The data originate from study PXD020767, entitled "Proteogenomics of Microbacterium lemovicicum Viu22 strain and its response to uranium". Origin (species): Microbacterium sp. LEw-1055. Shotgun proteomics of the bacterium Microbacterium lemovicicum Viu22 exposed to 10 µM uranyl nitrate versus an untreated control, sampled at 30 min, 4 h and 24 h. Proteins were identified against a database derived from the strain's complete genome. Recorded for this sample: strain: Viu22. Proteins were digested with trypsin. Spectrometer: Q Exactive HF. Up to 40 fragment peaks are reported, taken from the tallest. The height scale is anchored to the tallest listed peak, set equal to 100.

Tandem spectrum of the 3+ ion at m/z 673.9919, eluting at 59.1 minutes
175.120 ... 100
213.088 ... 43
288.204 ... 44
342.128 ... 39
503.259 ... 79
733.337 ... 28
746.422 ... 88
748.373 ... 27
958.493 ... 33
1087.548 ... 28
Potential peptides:
1) VRDLYVPDEAETEAAADR (0.90)
PTMs: none | Chemical formula: C85H134N24O33 | Theoretical neutral mass: 2018.9545 Da | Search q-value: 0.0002 | Observed mass: 2018.954 Da | Residues the ladder does not order: V1-V6, P7-E9, A10-E13, A14-D17
Assigned peaks: y1 at 175.120, y5 at 503.259, b6 at 746.422, b9 at 1087.548, internal PD at 213.088, internal PDE at 342.128